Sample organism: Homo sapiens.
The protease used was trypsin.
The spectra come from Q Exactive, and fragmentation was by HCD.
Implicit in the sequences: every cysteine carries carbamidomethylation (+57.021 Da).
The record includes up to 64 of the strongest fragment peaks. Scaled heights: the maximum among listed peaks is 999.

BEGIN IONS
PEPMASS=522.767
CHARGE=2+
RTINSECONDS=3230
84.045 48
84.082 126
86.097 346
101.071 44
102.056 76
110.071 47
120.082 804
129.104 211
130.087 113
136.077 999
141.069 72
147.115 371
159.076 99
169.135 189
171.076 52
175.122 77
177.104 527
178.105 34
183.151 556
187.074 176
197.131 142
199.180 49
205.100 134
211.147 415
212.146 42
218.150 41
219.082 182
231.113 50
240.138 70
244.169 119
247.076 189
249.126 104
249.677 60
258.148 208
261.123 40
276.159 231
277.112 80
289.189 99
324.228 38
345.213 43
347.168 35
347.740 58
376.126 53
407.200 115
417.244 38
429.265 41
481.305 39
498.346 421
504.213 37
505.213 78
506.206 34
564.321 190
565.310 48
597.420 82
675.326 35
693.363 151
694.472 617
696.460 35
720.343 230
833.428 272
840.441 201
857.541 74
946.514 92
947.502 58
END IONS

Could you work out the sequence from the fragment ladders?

The neutral mass calculated from the precursor m/z 522.767 and charge 2+ is 1043.519 Da.

Beginning at water plus a proton (19.018), read the y ions from the C-terminus:
y1 147.115: +128.097 = K
y2 218.150: +71.035 = A
y3 289.189: +71.039 = A
y4 417.244: +128.055 = Q
y5 564.321: +147.077 = F
y6 693.363: +129.042 = E
y7 840.441: +147.078 = F
How far from the last y ion to MH+? 204.09 = a gap that may be F + G (this step gives no order)

So far the sequence reads [204.09]FEFQAAK, with masses in place of the unread parts.

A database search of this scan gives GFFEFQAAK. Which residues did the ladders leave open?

Gap 204.09 -> GF (204.090)
The whole peptide comes to 1043.508 Da, against 1043.519 measured.

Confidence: 99%
Assignments:
  84.045 Imm-E-H2O
  84.082 Imm-K-NH3
  101.071 Imm-Q
  102.056 Imm-E
  120.082 Imm-F
  129.104 y1-H2O
  130.087 y1-NH3
  147.115 y1
  177.104 a2
  205.100 b2
  218.150 y2
  289.189 y3
  417.244 y4
  564.321 y5
  693.363 y6
  840.441 y7